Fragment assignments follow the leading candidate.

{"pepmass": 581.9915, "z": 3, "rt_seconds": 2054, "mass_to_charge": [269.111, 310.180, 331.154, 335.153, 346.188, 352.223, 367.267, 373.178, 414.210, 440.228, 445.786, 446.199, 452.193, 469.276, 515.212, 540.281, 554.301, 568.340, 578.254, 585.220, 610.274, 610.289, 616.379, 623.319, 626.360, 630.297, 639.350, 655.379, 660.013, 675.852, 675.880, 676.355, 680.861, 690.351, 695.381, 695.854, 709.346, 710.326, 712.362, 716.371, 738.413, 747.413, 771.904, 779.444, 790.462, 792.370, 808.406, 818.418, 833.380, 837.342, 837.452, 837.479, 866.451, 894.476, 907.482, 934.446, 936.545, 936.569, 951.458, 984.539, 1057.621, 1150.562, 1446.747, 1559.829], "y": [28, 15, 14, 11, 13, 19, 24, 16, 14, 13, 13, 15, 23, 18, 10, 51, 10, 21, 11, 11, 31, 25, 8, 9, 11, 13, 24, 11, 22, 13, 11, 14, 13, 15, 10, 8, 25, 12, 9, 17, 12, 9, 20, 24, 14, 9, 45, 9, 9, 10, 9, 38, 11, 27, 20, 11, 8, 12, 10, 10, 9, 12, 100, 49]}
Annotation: 610.27 y4; 709.35 y5; 771.90 y13-NH3 2+; 808.41 y6; 837.48 b8; 907.48 y7; 936.55 b9; 1150.56 y9; 1446.75 y12; 1559.83 y13
Ranked matches:
  ALLPAKQDVVVFQC(+57.02)R | 0.99
Mods: carbamidomethylation on C14; Calculated monoisotopic mass: 1742.9502 Da; Cleavages seen: 7 of 14; Taxon: Chlamydomonas reinhardtii; Neutral mass: 1742.953 Da

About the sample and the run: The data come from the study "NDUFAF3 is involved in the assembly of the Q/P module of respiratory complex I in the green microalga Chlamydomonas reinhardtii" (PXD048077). Source species: Chlamydomonas reinhardtii. Experimental condition: material: purified mitochondria; extract: immunoprecipitation eluate. Digestion was done with trypsin. Which instrument? Q Exactive.